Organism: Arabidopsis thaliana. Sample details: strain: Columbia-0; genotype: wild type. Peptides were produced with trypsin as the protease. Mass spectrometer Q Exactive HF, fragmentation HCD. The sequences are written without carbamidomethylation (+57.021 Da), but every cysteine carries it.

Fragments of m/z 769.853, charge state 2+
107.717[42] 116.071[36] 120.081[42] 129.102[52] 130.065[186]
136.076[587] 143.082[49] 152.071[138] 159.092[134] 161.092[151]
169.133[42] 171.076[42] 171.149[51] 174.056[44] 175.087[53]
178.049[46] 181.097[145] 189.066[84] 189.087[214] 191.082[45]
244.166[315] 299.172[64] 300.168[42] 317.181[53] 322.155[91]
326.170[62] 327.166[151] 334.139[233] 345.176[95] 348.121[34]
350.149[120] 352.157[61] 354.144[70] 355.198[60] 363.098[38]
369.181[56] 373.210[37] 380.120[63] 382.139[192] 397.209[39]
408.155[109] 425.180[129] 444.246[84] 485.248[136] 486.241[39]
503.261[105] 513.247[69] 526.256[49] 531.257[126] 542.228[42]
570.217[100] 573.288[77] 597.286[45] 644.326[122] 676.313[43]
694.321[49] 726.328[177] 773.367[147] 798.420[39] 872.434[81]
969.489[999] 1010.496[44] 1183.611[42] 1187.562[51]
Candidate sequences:
1) TSYW[Dioxidation]PVEAEAEPK | 0.90
PTMs: dioxidation on W4; Molecular formula: C69H99N15O25; Theoretical neutral mass: 1537.6937 Da; Cleavages seen: 10 of 12; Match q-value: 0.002; Measured neutral mass: 1537.691 Da; Order taken from the database: T1-S2, P12-K13
Fragment matches:
244.166	y2+
373.210	y3+
444.246	y4+
573.288	y5+
644.326	y6+
773.367	y7+
872.434	y8+
969.489	y9+
485.248	y9++
1187.562	y10+
189.087	b2+
570.217	b4+
129.102	y1-H2O+
355.198	y3-H2O+
171.076	b2-H2O+
334.139	b3-H2O+
161.092	a2+
542.228	a4+
326.170	PVE internal
354.144	YW[Dioxidation]-CO internal
382.139	YW[Dioxidation] internal
397.209	PVEA internal
597.286	PVEAEA internal
136.076	immonium Y
159.092	immonium W